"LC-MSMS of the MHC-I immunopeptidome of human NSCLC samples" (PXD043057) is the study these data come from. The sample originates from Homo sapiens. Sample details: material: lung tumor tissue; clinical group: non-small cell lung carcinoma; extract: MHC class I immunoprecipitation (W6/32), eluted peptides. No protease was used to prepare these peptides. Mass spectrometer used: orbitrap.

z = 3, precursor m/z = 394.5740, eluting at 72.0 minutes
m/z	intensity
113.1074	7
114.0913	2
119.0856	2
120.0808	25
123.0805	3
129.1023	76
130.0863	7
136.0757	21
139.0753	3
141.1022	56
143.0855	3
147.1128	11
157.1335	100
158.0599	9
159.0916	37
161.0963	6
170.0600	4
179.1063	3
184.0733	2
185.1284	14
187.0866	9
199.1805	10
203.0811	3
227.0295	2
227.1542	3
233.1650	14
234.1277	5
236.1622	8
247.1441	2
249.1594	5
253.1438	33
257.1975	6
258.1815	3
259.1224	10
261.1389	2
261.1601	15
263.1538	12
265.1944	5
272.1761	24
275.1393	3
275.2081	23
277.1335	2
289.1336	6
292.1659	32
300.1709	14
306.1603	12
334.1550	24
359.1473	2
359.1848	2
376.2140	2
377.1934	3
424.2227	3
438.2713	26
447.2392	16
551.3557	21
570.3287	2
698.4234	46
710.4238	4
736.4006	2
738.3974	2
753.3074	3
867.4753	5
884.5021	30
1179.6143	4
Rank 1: AIIWFLYKK
Certainty: 99%
Elemental formula: C62H92N12O11
Matched intensity: 71%
Bond coverage: 7 of 8
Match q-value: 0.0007
Source protein: CD302 antigen (CD302, Q8IX05)
Taxon: Homo sapiens
Matched peaks: 157.1335 a2; 129.1023 y1-18; 698.4234 y5; 159.0916 W immonium; 292.1659 internal-YK; 884.5021 y6; 438.2713 y3; 120.0808 F immonium; 334.1550 internal-WF; 272.1761 internal-IW-28; 275.2081 y2; 551.3557 y4; 136.0757 Y immonium; 447.2392 internal-IWF; 261.1601 internal-FL; 185.1284 b2; 233.1650 internal-FL-28; 300.1709 internal-IW; 306.1603 internal-WF-28; 147.1128 y1; 130.0863 y1-17; 257.1975 y2-18; 867.4753 y6-17; 424.2227 internal-FLY; 258.1815 y2-17